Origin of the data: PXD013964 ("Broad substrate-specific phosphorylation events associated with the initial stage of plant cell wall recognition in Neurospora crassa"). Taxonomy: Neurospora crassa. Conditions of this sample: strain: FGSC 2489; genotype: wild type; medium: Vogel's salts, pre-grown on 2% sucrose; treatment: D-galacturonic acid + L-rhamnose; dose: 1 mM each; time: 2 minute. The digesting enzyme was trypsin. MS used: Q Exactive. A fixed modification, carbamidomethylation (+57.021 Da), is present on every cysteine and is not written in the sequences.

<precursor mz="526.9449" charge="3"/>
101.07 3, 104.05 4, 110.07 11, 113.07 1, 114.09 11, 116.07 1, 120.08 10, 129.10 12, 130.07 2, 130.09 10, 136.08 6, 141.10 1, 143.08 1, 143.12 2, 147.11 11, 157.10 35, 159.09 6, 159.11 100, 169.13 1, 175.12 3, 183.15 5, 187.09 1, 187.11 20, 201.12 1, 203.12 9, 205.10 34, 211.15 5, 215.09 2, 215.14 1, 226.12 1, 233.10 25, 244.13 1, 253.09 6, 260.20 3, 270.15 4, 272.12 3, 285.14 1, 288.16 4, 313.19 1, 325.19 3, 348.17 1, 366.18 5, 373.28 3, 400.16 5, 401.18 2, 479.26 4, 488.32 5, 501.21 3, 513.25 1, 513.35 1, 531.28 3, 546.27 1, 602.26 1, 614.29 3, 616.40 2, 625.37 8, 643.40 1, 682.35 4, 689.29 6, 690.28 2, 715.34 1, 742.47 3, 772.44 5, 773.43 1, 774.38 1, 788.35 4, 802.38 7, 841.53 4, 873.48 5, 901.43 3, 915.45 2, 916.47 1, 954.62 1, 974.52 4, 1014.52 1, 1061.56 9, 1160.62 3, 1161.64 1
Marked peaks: 104.05 [imm. M] | 110.07 [imm. H] | 120.08 [imm. F] | 129.10 [y1-H2O] | 130.09 [y1-NH3] | 147.11 [y1] | 159.11 [a2] | 187.11 [b2] | 201.12 [int VT] | 205.10 [int TM-CO] | 215.09 [int TM-H2O] | 233.10 [int TM] | 253.09 [int HD] | 260.20 [y2] | 270.15 [b3-H2O] | 285.14 [int FH] | 288.16 [b3] | 313.19 [y5++] | 366.18 [int HDL] | 373.28 [y3] | 400.16 [int FHD] | 401.18 [b4-H2O] | 479.26 [y8-NH3++] | 488.32 [y4] | 501.21 [int TFHD] | 513.25 [int FHDL] | 531.28 [y9++] | 546.27 [b10++] | 625.37 [y5] | 772.44 [y6] | 873.48 [y7] | 974.52 [y8] | 1061.56 [y9] | 1160.62 [y10]
Candidate sequences:
1) SVTMVSTTFHDLIK (99%)
Modifications: none
Theoretical neutral mass: 1577.8123 Da
Explained intensity: 67%
Bond coverage: 12 of 13
Precursor neutral mass: 1577.813 Da
Order not shown by the fragments: S1-V2